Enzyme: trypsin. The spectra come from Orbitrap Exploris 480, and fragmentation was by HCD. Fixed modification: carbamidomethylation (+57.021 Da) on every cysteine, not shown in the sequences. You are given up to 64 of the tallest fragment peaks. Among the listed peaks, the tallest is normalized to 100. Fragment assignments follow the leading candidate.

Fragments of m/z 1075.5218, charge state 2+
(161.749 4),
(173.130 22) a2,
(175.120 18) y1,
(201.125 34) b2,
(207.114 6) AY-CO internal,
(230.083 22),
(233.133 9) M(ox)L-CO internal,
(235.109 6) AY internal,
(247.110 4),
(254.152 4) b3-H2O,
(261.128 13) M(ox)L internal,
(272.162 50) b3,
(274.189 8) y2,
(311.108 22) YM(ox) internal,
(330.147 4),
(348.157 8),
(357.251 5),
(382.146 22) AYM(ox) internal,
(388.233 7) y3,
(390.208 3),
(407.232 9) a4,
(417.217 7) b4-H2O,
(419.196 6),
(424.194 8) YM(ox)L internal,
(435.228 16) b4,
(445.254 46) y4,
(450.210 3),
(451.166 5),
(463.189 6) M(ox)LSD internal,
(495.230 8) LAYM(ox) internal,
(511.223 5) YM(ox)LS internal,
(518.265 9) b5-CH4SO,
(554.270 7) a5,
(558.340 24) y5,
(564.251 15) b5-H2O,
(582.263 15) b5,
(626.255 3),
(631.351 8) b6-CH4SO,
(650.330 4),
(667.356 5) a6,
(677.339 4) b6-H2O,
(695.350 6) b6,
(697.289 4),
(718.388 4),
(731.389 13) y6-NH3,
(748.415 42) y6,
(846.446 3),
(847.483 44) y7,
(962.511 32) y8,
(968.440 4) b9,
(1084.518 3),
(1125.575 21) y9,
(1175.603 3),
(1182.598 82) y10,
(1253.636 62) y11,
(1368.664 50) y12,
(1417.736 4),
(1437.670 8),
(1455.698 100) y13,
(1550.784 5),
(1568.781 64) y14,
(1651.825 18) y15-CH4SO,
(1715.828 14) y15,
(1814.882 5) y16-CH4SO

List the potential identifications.
SLAYM(ox)LSDAGYDVW(kyn)LGNVR (90%)

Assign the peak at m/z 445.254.
m/z 445.254 represents y4, namely the last 4 residues (GNVR), charge 1+.

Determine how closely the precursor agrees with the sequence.
The m/z calculates to 1075.5148, so the error is +6.5 ppm.

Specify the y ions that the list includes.
y1, y2, y3, y4, y5, y6, y7, y8, y9, y10, y11, y12, y13, y14 and y15.

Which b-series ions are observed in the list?
b2, b3, b4, b5, b6 and b9.